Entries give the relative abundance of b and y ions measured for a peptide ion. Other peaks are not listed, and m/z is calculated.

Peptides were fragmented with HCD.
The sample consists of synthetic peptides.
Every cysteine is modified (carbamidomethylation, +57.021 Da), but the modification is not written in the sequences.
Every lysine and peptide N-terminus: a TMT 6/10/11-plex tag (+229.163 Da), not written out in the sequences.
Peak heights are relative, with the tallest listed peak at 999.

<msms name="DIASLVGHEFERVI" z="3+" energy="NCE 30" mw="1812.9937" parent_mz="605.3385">
<mz>132.102 231.170 345.197 387.271 458.281 465.246 493.756 511.795 516.314 529.318 543.291 576.317 599.833 616.350 649.851 663.382 714.372 729.434 792.425 828.503 885.524 929.484 986.505 1085.574</mz>
<i>40 30 80 130 80 999 699 450 120 130 350 689 60 769 80 679 150 939 939 450 719 260 829 130</i>
<ion>"y1" "y2" "b1" "y3" "b2" "y7++" "y8++" "b8++" "y4" "b3" "y9++" "b9++" "y10++" "b4" "b10++" "y5" "b11++" "b5" "y6" "b6" "b7" "y7" "y8" "y9"</ion>
</msms>

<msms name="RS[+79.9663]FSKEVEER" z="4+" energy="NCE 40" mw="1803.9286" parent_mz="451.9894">
<mz>175.119 193.639 277.138 304.162 382.214 386.271 394.189 425.228 433.204 458.251 501.265 509.790 532.273 553.306 626.840 661.315</mz>
<i>999 460 250 859 20 80 20 160 270 20 40 230 270 290 230 220</i>
<ion>"y1" "b1++" "b2++" "y2" "b5+++" "b1" "b4++" "b6+++" "y3" "b7+++" "b8+++" "y6++" "y4" "y7++" "y8++" "y5"</ion>
</msms>

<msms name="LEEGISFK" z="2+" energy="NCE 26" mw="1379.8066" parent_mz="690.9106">
<mz>343.254 376.276 472.297 523.344 601.339 610.376 658.361 723.460 771.445 780.482 858.477 909.524 1005.545 1038.567</mz>
<i>749 549 839 390 849 889 320 190 659 999 320 809 250 909</i>
<ion>"b1" "y1" "b2" "y2" "b3" "y3" "b4" "y4" "b5" "y5" "b6" "y6" "b7" "y7"</ion>
</msms>

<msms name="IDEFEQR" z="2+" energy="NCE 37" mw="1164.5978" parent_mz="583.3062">
<mz>175.119 290.148 303.178 343.254 432.220 458.281 579.289 587.324 708.331 734.392 823.358 863.435 991.493</mz>
<i>649 10 999 160 40 509 220 549 370 370 170 480 120</i>
<ion>"y1" "y4++" "y2" "b1" "y3" "b2" "y4" "b3" "y5" "b4" "y6" "b5" "b6"</ion>
</msms>

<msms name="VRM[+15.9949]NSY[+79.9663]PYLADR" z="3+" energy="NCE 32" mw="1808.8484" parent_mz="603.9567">
<mz>175.119 243.174 290.146 316.691 329.239 361.183 367.695 373.713 417.229 474.267 485.340 538.744 587.270 668.802 725.344 734.383 760.862 818.376 977.413 1064.445 1178.488</mz>
<i>999 120 50 50 20 140 210 150 80 120 20 190 40 150 80 559 60 200 50 90 30</i>
<ion>"y1" "b2++" "y2" "b3++" "b1" "y3" "y6++" "b4++" "b5++" "y4" "b2" "b6++" "b7++" "b8++" "b9++" "y6" "b10++" "b11++" "y7" "y8" "y9"</ion>
</msms>

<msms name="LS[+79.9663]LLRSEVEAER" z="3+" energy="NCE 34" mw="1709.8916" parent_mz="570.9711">
<mz>175.119 302.158 304.162 343.254 375.199 446.765 488.246 490.281 504.241 510.253 544.788 554.802 601.330 603.310 604.336 623.337 668.857 704.376 732.352 736.421 768.897 819.384</mz>
<i>689 10 30 999 300 240 340 20 160 70 160 130 519 260 100 20 130 90 70 60 100 300</i>
<ion>"y1" "y5++" "y2" "b1" "y3" "b5++" "y8++" "b6++" "y4" "b2" "y9++" "b7++" "y10++" "y5" "b8++" "b3" "b9++" "b10++" "y6" "b4" "b11++" "y7"</ion>
</msms>